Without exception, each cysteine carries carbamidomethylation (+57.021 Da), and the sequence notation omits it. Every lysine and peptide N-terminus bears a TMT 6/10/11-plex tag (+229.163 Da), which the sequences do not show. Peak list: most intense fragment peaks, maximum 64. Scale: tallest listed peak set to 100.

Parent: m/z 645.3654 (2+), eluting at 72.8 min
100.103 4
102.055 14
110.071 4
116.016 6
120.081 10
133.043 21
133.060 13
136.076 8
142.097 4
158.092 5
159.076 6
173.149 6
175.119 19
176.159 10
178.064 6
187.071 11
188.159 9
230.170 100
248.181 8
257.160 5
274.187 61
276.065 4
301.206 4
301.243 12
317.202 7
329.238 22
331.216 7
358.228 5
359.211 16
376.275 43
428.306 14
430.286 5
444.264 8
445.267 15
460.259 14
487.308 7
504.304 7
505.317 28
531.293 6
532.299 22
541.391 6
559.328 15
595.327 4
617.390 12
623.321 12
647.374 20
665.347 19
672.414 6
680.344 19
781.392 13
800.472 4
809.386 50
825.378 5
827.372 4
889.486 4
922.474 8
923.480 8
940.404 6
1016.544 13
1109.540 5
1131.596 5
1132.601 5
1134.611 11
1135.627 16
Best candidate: SLELQTDVR
Conf.: 99%
Calculated monoisotopic mass: 1288.7190 Da | Mass error: -2.1 ppm | Intensity explained: 30% | Bonds covered: 7 of 8 | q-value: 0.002 | Precursor neutral mass: 1288.716 Da | Order taken from the database: T6-D7
Marked peaks:
100.103 4 ?
102.055 14 imm(E)
110.071 4 ?
116.016 6 ?
120.081 10 ?
133.043 21 ?
133.060 13 ?
136.076 8 ?
142.097 4 ?
158.092 5 y1-NH3
159.076 6 ?
173.149 6 ?
175.119 19 y1
176.159 10 ?
178.064 6 ?
187.071 11 ?
188.159 9 ?
230.170 100 intact tag
248.181 8 ?
257.160 5 y2-NH3
274.187 61 y2
276.065 4 ?
301.206 4 ?
301.243 12 ?
317.202 7 b1
329.238 22 ?
331.216 7 ?
358.228 5 ?
359.211 16 ?
376.275 43 ?
428.306 14 ?
430.286 5 b2
444.264 8 ?
445.267 15 ?
460.259 14 ?
487.308 7 ?
504.304 7 ?
505.317 28 ?
531.293 6 ?
532.299 22 ?
541.391 6 ?
559.328 15 b3
595.327 4 ?
617.390 12 ?
623.321 12 ?
647.374 20 ?
665.347 19 ?
672.414 6 b4
680.344 19 ?
781.392 13 ?
800.472 4 b5
809.386 50 ?
825.378 5 ?
827.372 4 ?
889.486 4 ?
922.474 8 ?
923.480 8 ?
940.404 6 ?
1016.544 13 b7
1109.540 5 ?
1131.596 5 ?
1132.601 5 ?
1134.611 11 ?
1135.627 16 ?

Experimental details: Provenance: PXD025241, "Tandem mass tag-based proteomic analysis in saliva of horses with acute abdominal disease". The specimen is from Equus caballus. The protease used was trypsin. Spectra were acquired on Q Exactive Plus.